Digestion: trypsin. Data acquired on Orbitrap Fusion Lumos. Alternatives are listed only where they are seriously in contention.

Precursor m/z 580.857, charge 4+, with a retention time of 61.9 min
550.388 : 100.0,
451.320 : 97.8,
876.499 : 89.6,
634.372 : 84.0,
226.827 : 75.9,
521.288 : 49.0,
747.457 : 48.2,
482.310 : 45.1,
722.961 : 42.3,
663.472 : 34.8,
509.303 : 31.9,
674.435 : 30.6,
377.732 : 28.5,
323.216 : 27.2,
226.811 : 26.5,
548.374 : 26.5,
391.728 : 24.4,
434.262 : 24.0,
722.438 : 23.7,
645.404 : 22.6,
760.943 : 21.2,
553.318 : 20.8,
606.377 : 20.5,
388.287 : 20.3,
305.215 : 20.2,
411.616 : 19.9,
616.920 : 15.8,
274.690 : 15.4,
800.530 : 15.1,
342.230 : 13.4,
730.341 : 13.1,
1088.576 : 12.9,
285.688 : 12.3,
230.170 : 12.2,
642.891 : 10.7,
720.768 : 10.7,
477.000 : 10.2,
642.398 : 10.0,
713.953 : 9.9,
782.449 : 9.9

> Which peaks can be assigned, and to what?
305.215 [intact tag] | 411.616 [y5+++] | 434.262 [b1+] | 451.320 [y1+] | 482.310 [y7+++] | 521.288 [b2+] | 550.388 [y2+] | 553.318 [b9+++] | 606.377 [a3+] | 616.920 [y5++] | 634.372 [b3+] | 663.472 [y3+] | 674.435 [y6++] | 722.961 [y7++] | 747.457 [b4+] | 760.943 [b8++] | 782.449 [internal-PN[+0.9840]K[+304.2071]H] | 800.530 [y4+] | 876.499 [b5+] | 1088.576 [b7+]

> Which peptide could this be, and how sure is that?
[+304.2071]-ESILEPN[+0.9840]K[+304.2071]HIVK[+304.2071] (prob. 99%)